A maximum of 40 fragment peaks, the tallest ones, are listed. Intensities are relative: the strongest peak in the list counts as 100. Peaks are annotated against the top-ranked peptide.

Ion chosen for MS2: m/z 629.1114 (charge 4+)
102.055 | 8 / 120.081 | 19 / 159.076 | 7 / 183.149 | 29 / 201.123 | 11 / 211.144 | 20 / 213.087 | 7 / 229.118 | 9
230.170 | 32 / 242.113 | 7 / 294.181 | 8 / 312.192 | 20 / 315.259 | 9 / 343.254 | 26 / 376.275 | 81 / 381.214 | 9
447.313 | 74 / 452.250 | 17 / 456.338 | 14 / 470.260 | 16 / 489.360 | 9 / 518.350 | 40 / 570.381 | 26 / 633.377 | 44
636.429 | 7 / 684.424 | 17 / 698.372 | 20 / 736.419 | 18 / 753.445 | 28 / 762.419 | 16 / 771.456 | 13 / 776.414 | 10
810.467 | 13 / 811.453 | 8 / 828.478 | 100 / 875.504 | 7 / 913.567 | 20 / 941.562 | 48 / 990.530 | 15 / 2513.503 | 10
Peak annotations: 102.055: imm(E); 159.076: int SA; 183.149: int LP-28; 201.123: int ID-28; 211.144: int LP; 229.118: int ID; 230.170: tag ion; 294.181: int PIT-18; 312.192: int PIT; 315.259: a1; 343.254: b1; 376.275: y1; 447.313: y2; 456.338: b2; 470.260: int PITSA; 518.350: y3; 570.381: b3; 633.377: y4; 684.424: b4; 753.445: b5-18; 762.419: y5; 771.456: b5; 810.467: b6-18; 811.453: b6-17; 828.478: b6; 875.504: y6; 913.567: a7; 941.562: b7; 990.530: y7
Match: [TMT6plex]-ILNNSGLPITSAIDLEDAAK[TMT6plex]
How sure: 99%
Other possibilities: n/a
Molecular formula: C105[13C]8H191N25[15N]2O36; Error: +0.4 ppm; Backbone bonds with an ion: 14 of 19; Protein: Succinate--CoA ligase [GDP-forming] subunit beta, mitochondrial (SUCLG2, Q96I99); Organism: Homo sapiens; Order taken from the database: P8-I13

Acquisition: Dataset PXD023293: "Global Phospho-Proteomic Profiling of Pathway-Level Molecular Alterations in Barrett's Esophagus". Sample species: Homo sapiens. Experimental condition: material: esophageal biopsy; multiplexed: Barrett's esophagus, paired adjacent normal and non-Barrett's control biopsies. Peptides were produced with trypsin as the protease. Instrument of acquisition: Q Exactive HF-X. Fragment m/z values are singly charged equivalents where a charge could be assigned, and as recorded otherwise.